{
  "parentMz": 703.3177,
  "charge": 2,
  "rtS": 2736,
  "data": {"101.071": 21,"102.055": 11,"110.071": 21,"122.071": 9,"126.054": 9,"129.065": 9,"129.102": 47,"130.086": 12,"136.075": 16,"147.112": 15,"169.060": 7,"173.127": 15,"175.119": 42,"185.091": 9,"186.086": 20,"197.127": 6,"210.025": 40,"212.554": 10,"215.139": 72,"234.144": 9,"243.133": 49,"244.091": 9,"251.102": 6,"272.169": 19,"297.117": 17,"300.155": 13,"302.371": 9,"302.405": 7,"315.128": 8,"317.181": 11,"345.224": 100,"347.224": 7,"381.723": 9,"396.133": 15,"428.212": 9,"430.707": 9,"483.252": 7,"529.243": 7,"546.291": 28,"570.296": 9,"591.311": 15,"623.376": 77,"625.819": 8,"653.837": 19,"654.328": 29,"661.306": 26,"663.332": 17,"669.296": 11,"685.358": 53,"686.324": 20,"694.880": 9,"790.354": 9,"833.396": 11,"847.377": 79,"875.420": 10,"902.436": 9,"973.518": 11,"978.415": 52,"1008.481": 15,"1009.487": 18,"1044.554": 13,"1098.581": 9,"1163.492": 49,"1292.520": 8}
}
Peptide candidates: {"LEGQMGEDGNS(+27.99)IK": 0.70}
Precursor neutral mass: 1404.621 Da
Identified fragments: y1 = 147.112; y5 = 546.291; y6 = 661.306; y7 = 790.354; y8 = 847.377; y9 = 978.415; y11 = 1163.492; y12 = 1292.520; b2 = 243.133; b3 = 300.155; b4 = 428.212; y1-H2O = 129.102; y1-NH3 = 130.086; a2 = 215.139; internal EGQ-H2O = 297.117; internal EGQ = 315.128; imm. Q = 101.071; imm. E = 102.055

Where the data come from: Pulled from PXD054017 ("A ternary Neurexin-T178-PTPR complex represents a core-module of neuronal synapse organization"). Species listed for the study: Mus musculus and Rattus norvegicus. Conditions of this sample: material: brain membrane fraction; treatment: none (input membranes); method: Q Exactive HF-X, HCD top25. The sample was digested using trypsin. MS2 fragmentation method: HCD.